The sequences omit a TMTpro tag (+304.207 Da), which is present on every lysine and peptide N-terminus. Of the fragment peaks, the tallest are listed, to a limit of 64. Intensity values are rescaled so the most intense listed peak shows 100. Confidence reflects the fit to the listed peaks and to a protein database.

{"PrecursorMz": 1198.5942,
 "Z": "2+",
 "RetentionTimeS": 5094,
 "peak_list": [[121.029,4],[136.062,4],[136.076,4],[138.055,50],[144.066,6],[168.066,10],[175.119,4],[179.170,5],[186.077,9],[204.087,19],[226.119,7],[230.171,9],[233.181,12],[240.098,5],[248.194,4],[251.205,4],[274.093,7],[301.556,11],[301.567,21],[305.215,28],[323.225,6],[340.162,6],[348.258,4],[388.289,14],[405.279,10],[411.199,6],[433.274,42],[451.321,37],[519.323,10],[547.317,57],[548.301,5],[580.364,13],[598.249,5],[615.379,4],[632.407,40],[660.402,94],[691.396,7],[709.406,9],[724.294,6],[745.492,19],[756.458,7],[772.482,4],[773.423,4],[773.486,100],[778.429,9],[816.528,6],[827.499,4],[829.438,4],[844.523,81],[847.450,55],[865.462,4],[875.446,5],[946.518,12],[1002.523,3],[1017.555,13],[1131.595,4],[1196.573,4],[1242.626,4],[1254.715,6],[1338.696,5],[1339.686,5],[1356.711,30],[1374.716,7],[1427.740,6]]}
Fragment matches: 451.321 is y1+ +K, 580.364 is y2+ +E, 709.406 is y3+ +E, 433.274 is b1+ +Q, 547.317 is b2+ +N, 660.402 is b3+ +L, 773.486 is b4+ +L, 844.523 is b5+ +A, 1254.715 is b9+, 691.396 is y3-H2O+, 778.429 is y4-H3PO4+, 598.249 is y7-H2O++, 756.458 is b4-NH3+, 827.499 is b5-NH3+, 405.279 is a1+, 519.323 is a2+, 632.407 is a3+, 745.492 is a4+, 816.528 is a5+, 226.119 is internal-PQ, 340.162 is internal-PQN, 411.199 is internal-APQN, 305.215 is intact tag
Suggested sequence: QNLLAPQNAVS[Phospho]S[Phospho]EEK [99%]
Molecular formula: C84[13C]14H166N22[15N]4O38P2 | Theoretical neutral mass: 2395.1683 Da | Precursor error: +2.3 ppm | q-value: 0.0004 | Neutral mass: 2395.174 Da | Order taken from the database: P6-A9, V10-S12

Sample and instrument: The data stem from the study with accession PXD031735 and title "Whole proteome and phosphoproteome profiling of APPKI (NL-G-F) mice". The sample material stems from Mus musculus. Conditions of this sample: material: brain. The digest was prepared with trypsin. The peptide ions were fragmented by HCD; the mass spectrometer was Q Exactive HF.